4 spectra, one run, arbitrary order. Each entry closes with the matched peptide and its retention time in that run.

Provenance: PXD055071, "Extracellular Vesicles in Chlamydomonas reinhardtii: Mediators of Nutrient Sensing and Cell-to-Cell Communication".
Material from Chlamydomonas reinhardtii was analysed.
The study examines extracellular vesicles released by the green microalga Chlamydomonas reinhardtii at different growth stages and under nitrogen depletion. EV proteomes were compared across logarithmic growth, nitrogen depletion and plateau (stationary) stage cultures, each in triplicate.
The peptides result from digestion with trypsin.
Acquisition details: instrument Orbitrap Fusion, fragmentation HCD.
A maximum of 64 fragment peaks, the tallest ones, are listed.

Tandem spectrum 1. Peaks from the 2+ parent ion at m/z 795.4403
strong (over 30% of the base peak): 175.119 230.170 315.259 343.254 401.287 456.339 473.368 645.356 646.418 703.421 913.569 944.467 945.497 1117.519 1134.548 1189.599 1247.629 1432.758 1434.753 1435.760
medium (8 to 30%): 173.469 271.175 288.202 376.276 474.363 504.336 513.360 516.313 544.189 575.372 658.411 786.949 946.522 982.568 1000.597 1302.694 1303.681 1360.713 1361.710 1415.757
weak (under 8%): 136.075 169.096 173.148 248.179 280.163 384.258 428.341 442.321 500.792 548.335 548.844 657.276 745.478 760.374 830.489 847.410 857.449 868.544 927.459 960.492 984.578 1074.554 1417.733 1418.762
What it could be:
- [TMT6plex]-LLW[Trp->Kynurenin]PSDEDIIR (prob. 90%)
Interpreted peaks: 944.467 is y8 | 646.418 is b3 | 230.170 is whole tag | 343.254 is b1 | 1189.599 is b8 | 1247.629 is y10 | 401.287 is y3 | 645.356 is y5 | 1117.519 is y9-NH3 | 456.339 is b2 | 315.259 is a1 | 175.119 is y1 | 1134.548 is y9 | 1302.694 is b9 | 544.189 is internal-PSDED | 516.313 is y4 | 1415.757 is b10 | 271.175 is y2-NH3 | 288.202 is y2 | 428.341 is a2 | 847.410 is y7 | 760.374 is y6 | 927.459 is y8-NH3 | 830.489 is b5 | 384.258 is y3-NH3 | 1074.554 is b7 | 657.276 is internal-PSDEDI
tR = 30.9 min

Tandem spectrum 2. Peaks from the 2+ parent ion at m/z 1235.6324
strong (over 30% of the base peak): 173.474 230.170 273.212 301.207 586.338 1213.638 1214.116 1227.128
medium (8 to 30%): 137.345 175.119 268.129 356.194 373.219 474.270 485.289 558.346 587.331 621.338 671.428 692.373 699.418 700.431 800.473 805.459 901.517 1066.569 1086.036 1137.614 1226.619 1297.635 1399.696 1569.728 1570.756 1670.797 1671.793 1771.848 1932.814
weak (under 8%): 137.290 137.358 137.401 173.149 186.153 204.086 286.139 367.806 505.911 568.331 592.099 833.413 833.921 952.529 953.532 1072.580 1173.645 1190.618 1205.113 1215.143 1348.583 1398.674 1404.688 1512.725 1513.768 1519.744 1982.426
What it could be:
- [TMT6plex]-APSTITTGNTC[Carbamidomethyl]ANFLAFTPTR (prob. 99%)
Interpreted peaks: 301.207 is b1 | 230.170 is whole tag | 273.212 is a1 | 1227.128 is precursor-NH3^2+ | 586.338 is b4 | 699.418 is b5 | 800.473 is b6 | 373.219 is y3 | 692.373 is y6 | 474.270 is y4 | 671.428 is a5 | 485.289 is b3 | 901.517 is b7 | 268.129 is internal-PST-H2O | 1671.793 is y15 iso1 | 356.194 is y3-NH3 | 1137.614 is y10 | 621.338 is y5 | 805.459 is y7 | 1670.797 is y15 | 1569.728 is y14 | 1297.635 is y11 | 1066.569 is y9 | 175.119 is y1 | 1771.848 is y16 | 558.346 is a4 | 1226.619 is precursor-H2O^2+ | 1173.645 is b10 | 568.331 is b4-H2O | 1398.674 is y12 | 1072.580 is b9 | 1404.688 is b12 | 286.139 is internal-PST | 1512.725 is y13 | 952.529 is y8
tR = 29.5 min

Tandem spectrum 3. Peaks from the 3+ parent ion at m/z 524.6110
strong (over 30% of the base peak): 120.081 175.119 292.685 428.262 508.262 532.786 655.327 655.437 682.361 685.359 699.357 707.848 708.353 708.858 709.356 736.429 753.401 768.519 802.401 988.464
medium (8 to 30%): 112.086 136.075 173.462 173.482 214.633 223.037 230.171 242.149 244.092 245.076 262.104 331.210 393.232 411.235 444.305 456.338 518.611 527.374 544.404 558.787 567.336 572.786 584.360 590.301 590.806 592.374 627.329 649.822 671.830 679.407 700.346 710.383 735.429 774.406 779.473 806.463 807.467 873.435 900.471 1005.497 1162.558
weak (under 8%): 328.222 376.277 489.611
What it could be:
- [TMT6plex]-YDFFADRPGVR (prob. 99%)
Interpreted peaks: 532.786 is y9^2+ | 508.262 is b2 | 655.327 is b3 | 292.685 is y5^2+ | 120.081 is Imm-F | 428.262 is y4 | 175.119 is y1 | 753.401 is y7-NH3 | 988.464 is b6 | 802.401 is b4 | 682.361 is y6-NH3 | 699.357 is b10^2+ | 572.786 is b7^2+ | 230.171 is whole tag | 649.822 is b9^2+ | 567.336 is y5-NH3 | 900.471 is y8-NH3 | 873.435 is b5 | 590.806 is y10^2+ iso1 | 411.235 is y4-NH3 | 774.406 is a4 | 331.210 is y3 | 393.232 is b1 | 112.086 is Imm-R-NH3 | 214.633 is y4^2+ | 518.611 is precursor-H2O^3+ | 590.301 is y10^2+ | 1162.558 is y10-NH3 | 584.360 is y5 | 136.075 is Imm-Y | 627.329 is a3
tR = 22.1 min

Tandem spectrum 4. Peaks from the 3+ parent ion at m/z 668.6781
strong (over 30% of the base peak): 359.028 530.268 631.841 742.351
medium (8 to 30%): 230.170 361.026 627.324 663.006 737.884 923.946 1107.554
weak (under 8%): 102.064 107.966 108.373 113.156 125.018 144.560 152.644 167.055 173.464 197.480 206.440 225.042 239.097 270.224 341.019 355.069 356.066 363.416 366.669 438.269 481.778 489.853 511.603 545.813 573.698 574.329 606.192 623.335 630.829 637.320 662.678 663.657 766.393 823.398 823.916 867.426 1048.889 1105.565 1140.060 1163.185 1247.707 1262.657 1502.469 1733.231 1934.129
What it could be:
- [TMT6plex]-K[TMT6plex]GSGSSQGDPN[Deamidated]GNSPR (prob. 99%)
Interpreted peaks: 631.841 is b9^2+ | 742.351 is y7 | 530.268 is y5 | 737.884 is b11^2+ | 663.006 is precursor-NH3^3+ | 230.170 is whole tag | 574.329 is b8^2+ | 545.813 is b7^2+ | 1262.657 is b9 | 766.393 is b12^2+ | 662.678 is precursor-H2O^3+ | 481.778 is b6^2+ | 438.269 is b5^2+ | 623.335 is b9-NH3^2+ | 823.398 is b13^2+
tR = 5.4 min